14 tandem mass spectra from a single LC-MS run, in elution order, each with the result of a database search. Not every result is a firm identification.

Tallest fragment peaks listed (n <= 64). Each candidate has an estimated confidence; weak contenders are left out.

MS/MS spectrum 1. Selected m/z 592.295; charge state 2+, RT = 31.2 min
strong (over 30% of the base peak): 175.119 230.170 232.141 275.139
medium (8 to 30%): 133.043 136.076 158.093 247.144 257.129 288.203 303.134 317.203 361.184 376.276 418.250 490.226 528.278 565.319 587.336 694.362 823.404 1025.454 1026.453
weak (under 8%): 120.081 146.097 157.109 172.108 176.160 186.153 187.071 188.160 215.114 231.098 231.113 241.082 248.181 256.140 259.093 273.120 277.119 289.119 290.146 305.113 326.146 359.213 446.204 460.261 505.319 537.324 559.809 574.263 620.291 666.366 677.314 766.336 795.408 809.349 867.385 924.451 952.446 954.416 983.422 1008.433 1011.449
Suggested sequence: [TMT6plex]-STFEEEGR, firm
Mods: a TMT 6/10/11-plex tag on the N-terminus
Theoretical neutral mass: 1182.5720 Da
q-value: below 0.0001
Residues the ladder does not order: none
Ions assigned:
* 120.081 = immonium F
* 157.109 = y1-18
* 158.093 = y1-17
* 175.119 = y1
* 187.071 = int(EG)
* 215.114 = y2-17
* 230.170 = intact tag
* 231.098 = int(EE-28)
* 232.141 = y2
* 241.082 = int(EE-18)
* 259.093 = int(EE)
* 277.119 = int(FE)
* 317.203 = b1
* 361.184 = y3
* 418.250 = b2
* 490.226 = y4
* 537.324 = a3
* 565.319 = b3
* 666.366 = a4
* 694.362 = b4
* 766.336 = y6
* 795.408 = a5
* 823.404 = b5
* 867.385 = y7
* 924.451 = a6
* 952.446 = b6

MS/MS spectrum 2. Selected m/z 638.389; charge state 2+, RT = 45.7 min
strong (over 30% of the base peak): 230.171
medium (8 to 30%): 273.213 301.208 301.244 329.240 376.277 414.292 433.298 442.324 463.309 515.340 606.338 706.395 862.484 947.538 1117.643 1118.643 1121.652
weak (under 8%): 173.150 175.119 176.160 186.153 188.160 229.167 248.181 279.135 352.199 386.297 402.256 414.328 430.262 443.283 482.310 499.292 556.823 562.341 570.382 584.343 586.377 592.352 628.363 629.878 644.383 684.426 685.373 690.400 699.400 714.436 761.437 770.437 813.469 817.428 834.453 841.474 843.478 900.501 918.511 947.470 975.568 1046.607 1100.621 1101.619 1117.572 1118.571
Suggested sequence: [TMT6plex]-AITAQEGK[TMT6plex], firm
Mods: a TMT 6/10/11-plex tag on the N-terminus and a TMT 6/10/11-plex tag on K8
Theoretical neutral mass: 1274.7600 Da
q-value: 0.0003
Residues the ladder does not order: none
Ions assigned:
* 230.171 = intact tag
* 273.213 = a1
* 301.208 = b1
* 376.277 = y1
* 386.297 = a2
* 414.292 = b2
* 433.298 = y2
* 515.340 = b3
* 562.341 = y3
* 586.377 = b4
* 629.878 = parent-17^2
* 690.400 = y4
* 714.436 = b5
* 761.437 = y5
* 843.478 = b6
* 862.484 = y6
* 900.501 = b7
* 975.568 = y7

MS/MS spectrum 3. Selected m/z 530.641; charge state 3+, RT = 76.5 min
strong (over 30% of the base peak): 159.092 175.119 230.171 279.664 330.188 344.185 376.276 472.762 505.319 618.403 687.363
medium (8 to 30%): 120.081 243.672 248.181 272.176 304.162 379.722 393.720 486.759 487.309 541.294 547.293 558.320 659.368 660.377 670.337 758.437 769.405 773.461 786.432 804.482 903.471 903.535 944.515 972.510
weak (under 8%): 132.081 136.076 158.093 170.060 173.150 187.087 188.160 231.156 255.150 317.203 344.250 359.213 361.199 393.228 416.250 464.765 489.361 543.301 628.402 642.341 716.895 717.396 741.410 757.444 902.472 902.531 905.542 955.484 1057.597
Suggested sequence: [TMT6plex]-RGDEVWIEK[TMT6plex], firm
Mods: a TMT 6/10/11-plex tag on the N-terminus and a TMT 6/10/11-plex tag on K9
Theoretical neutral mass: 1588.8979 Da
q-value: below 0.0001
Residues the ladder does not order: R1-D3
Ions assigned:
* 159.092 = immonium W
* 230.171 = intact tag
* 279.664 = b3^2
* 344.185 = b4^2
* 376.276 = y1
* 393.720 = b5^2
* 486.759 = b6^2
* 487.309 = y2-18
* 505.319 = y2
* 541.294 = b3-17
* 543.301 = b7^2
* 558.320 = b3
* 618.403 = y3
* 659.368 = a4
* 670.337 = b4-17
* 687.363 = b4
* 758.437 = a5
* 769.405 = b5-17
* 786.432 = b5
* 804.482 = y4
* 944.515 = a6
* 955.484 = b6-17
* 972.510 = b6

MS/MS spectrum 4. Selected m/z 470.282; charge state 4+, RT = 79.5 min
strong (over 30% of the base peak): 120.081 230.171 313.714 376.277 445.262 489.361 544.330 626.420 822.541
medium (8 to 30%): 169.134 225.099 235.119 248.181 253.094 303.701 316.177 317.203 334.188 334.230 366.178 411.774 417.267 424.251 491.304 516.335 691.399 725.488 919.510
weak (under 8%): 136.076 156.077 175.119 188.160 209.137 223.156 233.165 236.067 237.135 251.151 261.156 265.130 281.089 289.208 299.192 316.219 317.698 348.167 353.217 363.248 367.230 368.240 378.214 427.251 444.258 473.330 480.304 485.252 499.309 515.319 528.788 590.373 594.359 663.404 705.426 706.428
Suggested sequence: [TMT6plex]-SQVFIDHPVHLK[TMT6plex], firm
Mods: a TMT 6/10/11-plex tag on the N-terminus and a TMT 6/10/11-plex tag on K12
Theoretical neutral mass: 1877.0929 Da
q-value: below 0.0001
Residues the ladder does not order: I5-D6
Ions assigned:
* 120.081 = immonium F
* 223.156 = int(HL-28)
* 225.099 = int(DH-28)
* 230.171 = intact tag
* 235.119 = int(HP)
* 237.135 = int(VH)
* 251.151 = int(HL)
* 253.094 = int(DH)
* 289.208 = a1
* 313.714 = y3^2
* 317.203 = b1
* 334.188 = int(HPV)
* 363.248 = y4^2
* 366.178 = int(IDH)
* 376.277 = y1
* 411.774 = y5^2
* 417.267 = a2
* 427.251 = b2-18
* 445.262 = b2
* 480.304 = y6^2
* 489.361 = y2
* 516.335 = a3
* 528.788 = b7^2
* 544.330 = b3
* 594.359 = y8^2
* 626.420 = y3
* 663.404 = a4
* 691.399 = b4
* 725.488 = y4
* 822.541 = y5
* 919.510 = b6

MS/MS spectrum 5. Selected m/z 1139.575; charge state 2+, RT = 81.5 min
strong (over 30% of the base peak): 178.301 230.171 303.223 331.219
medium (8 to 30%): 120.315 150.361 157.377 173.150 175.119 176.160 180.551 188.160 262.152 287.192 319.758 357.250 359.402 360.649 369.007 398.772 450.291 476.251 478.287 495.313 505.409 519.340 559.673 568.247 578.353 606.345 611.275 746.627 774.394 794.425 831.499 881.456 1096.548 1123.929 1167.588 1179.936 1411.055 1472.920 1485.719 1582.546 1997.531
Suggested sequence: [TMT6plex]-TFQSTSSGAAYVGGIC[Carbamidomethyl]SLSR, good
Mods: a TMT 6/10/11-plex tag on the N-terminus and carbamidomethylation on C16
Theoretical neutral mass: 2277.1262 Da
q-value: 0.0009
Residues the ladder does not order: S4-T5, S7-A9, Y11-L18
Ions assigned:
* 175.119 = y1
* 230.171 = intact tag
* 262.152 = y2
* 303.223 = a1
* 331.219 = b1
* 450.291 = a2
* 478.287 = b2
* 578.353 = a3
* 606.345 = b3
* 774.394 = y7-18
* 794.425 = b5
* 881.456 = b6
* 1096.548 = b9
* 1167.588 = b10

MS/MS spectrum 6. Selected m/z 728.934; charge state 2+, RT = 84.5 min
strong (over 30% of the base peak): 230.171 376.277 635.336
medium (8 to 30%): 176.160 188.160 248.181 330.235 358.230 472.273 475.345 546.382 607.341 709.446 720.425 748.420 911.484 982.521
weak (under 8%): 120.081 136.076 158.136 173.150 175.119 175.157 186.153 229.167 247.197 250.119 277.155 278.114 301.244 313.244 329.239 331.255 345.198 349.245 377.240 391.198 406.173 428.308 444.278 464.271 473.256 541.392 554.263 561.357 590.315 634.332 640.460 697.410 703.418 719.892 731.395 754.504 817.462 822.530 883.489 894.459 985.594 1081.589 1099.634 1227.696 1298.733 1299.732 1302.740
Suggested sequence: [TMT6plex]-QNYLYAVK[TMT6plex], firm
Mods: a TMT 6/10/11-plex tag on the N-terminus and a TMT 6/10/11-plex tag on K8
Theoretical neutral mass: 1455.8491 Da
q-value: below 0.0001
Residues the ladder does not order: none
Ions assigned:
* 136.076 = immonium Y
* 230.171 = intact tag
* 250.119 = int(NY-28)
* 277.155 = int(YL)
* 278.114 = int(NY)
* 330.235 = a1
* 358.230 = b1
* 376.277 = y1
* 391.198 = int(NYL)
* 444.278 = a2
* 472.273 = b2
* 475.345 = y2
* 546.382 = y3
* 554.263 = int(NYLY)
* 607.341 = a3
* 635.336 = b3
* 709.446 = y4
* 720.425 = parent-17^2
* 731.395 = b4-17
* 748.420 = b4
* 822.530 = y5
* 883.489 = a5
* 894.459 = b5-17
* 911.484 = b5
* 982.521 = b6
* 985.594 = y6
* 1081.589 = b7
* 1099.634 = y7

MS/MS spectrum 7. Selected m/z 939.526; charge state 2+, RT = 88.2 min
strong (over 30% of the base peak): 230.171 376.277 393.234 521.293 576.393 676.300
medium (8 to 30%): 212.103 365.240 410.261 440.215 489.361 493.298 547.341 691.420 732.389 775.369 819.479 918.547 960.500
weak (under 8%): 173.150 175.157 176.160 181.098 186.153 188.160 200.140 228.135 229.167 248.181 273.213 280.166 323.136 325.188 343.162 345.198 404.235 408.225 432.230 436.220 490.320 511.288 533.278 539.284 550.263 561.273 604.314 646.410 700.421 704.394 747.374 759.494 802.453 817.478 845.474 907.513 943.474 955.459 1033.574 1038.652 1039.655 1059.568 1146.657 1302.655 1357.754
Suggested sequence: [TMT6plex]-YQPNIDVQDSIK[TMT6plex], firm
Mods: a TMT 6/10/11-plex tag on the N-terminus and a TMT 6/10/11-plex tag on K12
Theoretical neutral mass: 1877.0300 Da
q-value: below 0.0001
Residues the ladder does not order: P3-N4
Ions assigned:
* 200.140 = int(NI-28)
* 212.103 = int(PN)
* 228.135 = int(NI)
* 230.171 = intact tag
* 325.188 = int(PNI)
* 343.162 = int(NID)
* 365.240 = a1
* 376.277 = y1
* 393.234 = b1
* 440.215 = int(PNID)
* 489.361 = y2
* 493.298 = a2
* 521.293 = b2
* 539.284 = int(PNIDV)
* 576.393 = y3
* 691.420 = y4
* 704.394 = a4
* 732.389 = b4
* 802.453 = y5-17
* 817.478 = a5
* 819.479 = y5
* 845.474 = b5
* 918.547 = y6
* 943.474 = b6-17
* 960.500 = b6
* 1033.574 = y7
* 1059.568 = b7
* 1146.657 = y8
* 1302.655 = b9
* 1357.754 = y10

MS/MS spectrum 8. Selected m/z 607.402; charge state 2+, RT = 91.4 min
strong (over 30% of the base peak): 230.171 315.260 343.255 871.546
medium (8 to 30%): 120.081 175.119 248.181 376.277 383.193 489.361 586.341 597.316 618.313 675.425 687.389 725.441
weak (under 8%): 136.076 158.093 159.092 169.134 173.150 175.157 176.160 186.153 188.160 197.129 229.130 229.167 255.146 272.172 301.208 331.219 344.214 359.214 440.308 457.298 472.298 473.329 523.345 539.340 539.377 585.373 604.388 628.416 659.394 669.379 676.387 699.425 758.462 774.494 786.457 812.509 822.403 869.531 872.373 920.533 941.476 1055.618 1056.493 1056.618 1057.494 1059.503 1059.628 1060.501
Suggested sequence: [TMT6plex]-LPVADIK[TMT6plex], fair or [TMT6plex]-IPVADIK[TMT6plex], speculative
These differ only by I and L, which have the same mass.
Ions assigned (top candidate):
* 230.171 = intact tag
* 315.260 = a1
* 343.255 = b1
* 376.277 = y1
* 383.193 = int(PVAD)
* 440.308 = b2
* 489.361 = y2
* 539.377 = b3
* 604.388 = y3
* 675.425 = y4
* 725.441 = b5
* 774.494 = y5
* 871.546 = y6
Probably co-isolated: [TMT6plex]-NLELLGVAR (2+, m/z 607.38): y1 175.119, b2 457.298, b3 586.341, y6 628.416, b4 699.425, b5 812.509, b6 869.531

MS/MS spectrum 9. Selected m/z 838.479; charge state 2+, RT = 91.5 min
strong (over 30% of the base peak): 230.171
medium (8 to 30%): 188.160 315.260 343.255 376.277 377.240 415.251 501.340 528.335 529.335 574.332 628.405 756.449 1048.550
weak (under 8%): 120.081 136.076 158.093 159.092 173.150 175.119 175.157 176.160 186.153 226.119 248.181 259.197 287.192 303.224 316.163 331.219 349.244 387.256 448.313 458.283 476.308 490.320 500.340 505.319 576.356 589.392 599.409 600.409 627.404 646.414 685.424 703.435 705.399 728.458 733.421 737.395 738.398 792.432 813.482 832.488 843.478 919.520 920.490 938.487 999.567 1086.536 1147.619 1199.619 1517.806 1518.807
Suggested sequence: [TMT6plex]-LFADQGAAPAEK[TMT6plex], fair
Ions assigned:
* 120.081 = immonium F
* 230.171 = intact tag
* 315.260 = a1
* 343.255 = b1
* 376.277 = y1
* 490.320 = b2
* 505.319 = y2
* 576.356 = y3

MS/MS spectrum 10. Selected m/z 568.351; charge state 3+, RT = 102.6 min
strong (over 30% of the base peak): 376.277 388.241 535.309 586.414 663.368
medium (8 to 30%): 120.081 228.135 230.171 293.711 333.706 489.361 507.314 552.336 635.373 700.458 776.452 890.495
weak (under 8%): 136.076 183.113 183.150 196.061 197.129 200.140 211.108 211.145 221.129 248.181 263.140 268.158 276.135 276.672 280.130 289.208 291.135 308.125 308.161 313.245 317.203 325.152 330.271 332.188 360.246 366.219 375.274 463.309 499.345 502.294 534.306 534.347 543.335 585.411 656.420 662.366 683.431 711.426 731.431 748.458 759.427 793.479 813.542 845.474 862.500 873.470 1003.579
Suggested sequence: [TMT6plex]-SAFQINLNPLK[TMT6plex], firm
Mods: a TMT 6/10/11-plex tag on the N-terminus and a TMT 6/10/11-plex tag on K11
Theoretical neutral mass: 1702.0183 Da
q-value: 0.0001
Residues the ladder does not order: none
Ions assigned:
* 120.081 = immonium F
* 183.150 = int(PL-28)
* 200.140 = int(IN-28)
* 211.145 = int(PL)
* 228.135 = int(IN)
* 230.171 = intact tag
* 276.135 = int(FQ)
* 289.208 = a1
* 293.711 = y3^2
* 317.203 = b1
* 360.246 = a2
* 376.277 = y1
* 388.241 = b2
* 489.361 = y2
* 507.314 = a3
* 535.309 = b3
* 586.414 = y3
* 635.373 = a4
* 663.368 = b4
* 683.431 = y4-17
* 700.458 = y4
* 748.458 = a5
* 759.427 = b5-17
* 776.452 = b5
* 813.542 = y5
* 862.500 = a6
* 873.470 = b6-17
* 890.495 = b6
* 1003.579 = b7

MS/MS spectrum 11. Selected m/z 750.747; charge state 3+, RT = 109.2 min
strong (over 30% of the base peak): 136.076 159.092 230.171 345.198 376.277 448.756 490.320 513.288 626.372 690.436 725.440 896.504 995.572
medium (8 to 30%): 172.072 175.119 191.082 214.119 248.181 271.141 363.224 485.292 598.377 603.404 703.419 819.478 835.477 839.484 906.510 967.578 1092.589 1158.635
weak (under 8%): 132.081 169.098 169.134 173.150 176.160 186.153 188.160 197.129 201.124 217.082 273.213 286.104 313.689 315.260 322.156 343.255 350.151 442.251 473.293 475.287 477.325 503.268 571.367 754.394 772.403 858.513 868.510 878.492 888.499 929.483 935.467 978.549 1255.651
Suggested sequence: [TMT6plex]-DPAIVNGVYWSESLNK[TMT6plex], firm
Mods: a TMT 6/10/11-plex tag on the N-terminus and a TMT 6/10/11-plex tag on K16
Theoretical neutral mass: 2249.2098 Da
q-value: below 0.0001
Residues the ladder does not order: none
Ions assigned:
* 136.076 = immonium Y
* 159.092 = immonium W
* 169.098 = int(PA)
* 172.072 = int(NG)
* 201.124 = int(SL)
* 214.119 = int(VN)
* 217.082 = int(SE)
* 230.171 = intact tag
* 271.141 = int(VNG)
* 322.156 = int(YW-28)
* 345.198 = b1
* 350.151 = int(YW)
* 376.277 = y1
* 442.251 = b2
* 473.293 = y2-17
* 485.292 = a3
* 490.320 = y2
* 513.288 = b3
* 598.377 = a4
* 603.404 = y3
* 626.372 = b4
* 690.436 = y4
* 725.440 = b5
* 754.394 = y11-18^2
* 819.478 = y5
* 839.484 = b6
* 868.510 = a7
* 878.492 = b7-18
* 888.499 = y6-18
* 896.504 = b7
* 906.510 = y6
* 967.578 = a8
* 978.549 = b8-17
* 995.572 = b8
* 1092.589 = y7
* 1158.635 = b9
* 1255.651 = y8

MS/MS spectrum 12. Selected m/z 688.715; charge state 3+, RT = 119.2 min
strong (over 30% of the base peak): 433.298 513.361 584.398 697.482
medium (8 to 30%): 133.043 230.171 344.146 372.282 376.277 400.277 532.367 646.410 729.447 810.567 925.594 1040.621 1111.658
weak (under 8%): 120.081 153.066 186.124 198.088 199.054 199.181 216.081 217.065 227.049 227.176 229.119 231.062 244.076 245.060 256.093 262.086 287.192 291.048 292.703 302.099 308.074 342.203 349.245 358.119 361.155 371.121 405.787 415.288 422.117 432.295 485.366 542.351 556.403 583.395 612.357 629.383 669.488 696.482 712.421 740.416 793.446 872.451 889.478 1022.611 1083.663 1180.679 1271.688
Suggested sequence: [TMT6plex]-GIIAILDDAC[Carbamidomethyl]M[Oxidation]NVGK[TMT6plex], firm
Mods: a TMT 6/10/11-plex tag on the N-terminus, carbamidomethylation on C10, oxidation on M11 and a TMT 6/10/11-plex tag on K15
Theoretical neutral mass: 2063.1161 Da
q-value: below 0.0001
Residues the ladder does not order: none
Ions assigned:
* 133.043 = immonium C(cam)
* 199.181 = int(II-28)
* 227.176 = int(II)
* 229.119 = int(LD)
* 230.171 = intact tag
* 231.062 = int(DD)
* 262.086 = int(M[Oxidation]N)
* 287.192 = b1
* 302.099 = int(DDA)
* 308.074 = int(C[Carbamidomethyl]M[Oxidation])
* 342.203 = int(ILD)
* 344.146 = int(LDD)
* 361.155 = int(M[Oxidation]NV)
* 372.282 = a2
* 376.277 = y1
* 400.277 = b2
* 415.288 = y2-18
* 422.117 = int(C[Carbamidomethyl]M[Oxidation]N)
* 433.298 = y2
* 485.366 = a3
* 513.361 = b3
* 532.367 = y3
* 556.403 = a4
* 584.398 = b4
* 629.383 = y4-17
* 646.410 = y4
* 669.488 = a5
* 697.482 = b5
* 729.447 = y5-64
* 793.446 = y5
* 810.567 = b6
* 889.478 = y14^2
* 925.594 = b7
* 1022.611 = b8-18
* 1040.621 = b8
* 1083.663 = a9
* 1111.658 = b9
* 1271.688 = b10

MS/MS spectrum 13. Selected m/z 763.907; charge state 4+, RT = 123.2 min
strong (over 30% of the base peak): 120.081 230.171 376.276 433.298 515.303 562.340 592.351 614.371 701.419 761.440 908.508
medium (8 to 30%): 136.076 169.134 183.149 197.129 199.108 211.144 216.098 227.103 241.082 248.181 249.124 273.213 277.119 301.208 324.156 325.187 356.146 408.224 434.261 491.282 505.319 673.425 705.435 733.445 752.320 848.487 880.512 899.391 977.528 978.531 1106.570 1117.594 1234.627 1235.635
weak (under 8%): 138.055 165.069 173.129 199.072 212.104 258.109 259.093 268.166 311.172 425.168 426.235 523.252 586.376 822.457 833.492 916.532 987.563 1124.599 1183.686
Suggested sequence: [TMT6plex]-GFGPIFEEQPINTIYPEESLEGK[TMT6plex], firm
Mods: a TMT 6/10/11-plex tag on the N-terminus and a TMT 6/10/11-plex tag on K23
Theoretical neutral mass: 3051.5847 Da
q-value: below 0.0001
Residues the ladder does not order: G1-F2, P4-I5, P10-Y15, P16-L20
Ions assigned:
* 120.081 = immonium F
* 136.076 = immonium Y
* 230.171 = intact tag
* 268.166 = int(GPI)
* 325.187 = int(PIN)
* 356.146 = int(PEE)
* 376.276 = y1
* 426.235 = int(PINT)
* 433.298 = y2
* 434.261 = b2
* 491.282 = b3
* 562.340 = y3
* 673.425 = a5
* 701.419 = b5
* 848.487 = b6
* 977.528 = b7
* 978.531 = b7+i
* 1106.570 = b8
* 1117.594 = y8
* 1234.627 = b9
* 1235.635 = b9+i

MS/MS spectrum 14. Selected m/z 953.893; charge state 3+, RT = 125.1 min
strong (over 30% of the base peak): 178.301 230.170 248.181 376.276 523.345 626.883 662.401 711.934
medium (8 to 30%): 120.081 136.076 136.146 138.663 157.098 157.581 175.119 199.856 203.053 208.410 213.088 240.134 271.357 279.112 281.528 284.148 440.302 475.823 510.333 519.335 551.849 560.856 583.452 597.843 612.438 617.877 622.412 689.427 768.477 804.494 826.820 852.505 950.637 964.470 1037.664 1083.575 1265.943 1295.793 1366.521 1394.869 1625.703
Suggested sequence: [TMT6plex]-RIIPAVASTNAVIAAVC[Carbamidomethyl]ATEVFK[TMT6plex], firm
Mods: a TMT 6/10/11-plex tag on the N-terminus, carbamidomethylation on C17 and a TMT 6/10/11-plex tag on K23
Theoretical neutral mass: 2858.6458 Da
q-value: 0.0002
Residues the ladder does not order: R1-I3, P4-V6, T9-N10, A14-V16, C17-A18, T19-E20
Ions assigned:
* 120.081 = immonium F
* 230.170 = intact tag
* 376.276 = y1
* 440.302 = b6^2
* 475.823 = b7^2
* 510.333 = b8-18^2
* 519.335 = b8^2
* 523.345 = y2
* 560.856 = b9-18^2
* 612.438 = b3
* 617.877 = b10-18^2
* 622.412 = y3
* 626.883 = b10^2
* 662.401 = b11^2
* 711.934 = b12^2
* 768.477 = b13^2
* 852.505 = y5
* 950.637 = b7
* 1037.664 = b8
* 1083.575 = y7

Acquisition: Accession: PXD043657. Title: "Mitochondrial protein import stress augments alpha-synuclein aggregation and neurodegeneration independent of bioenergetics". organism=Mus musculus. Recorded for this sample: material: spinal cord, Triton X-100 insoluble fraction; extract: 0.5% Triton X-100 insoluble fraction. Enzyme: trypsin. The instrument was Orbitrap Fusion Lumos.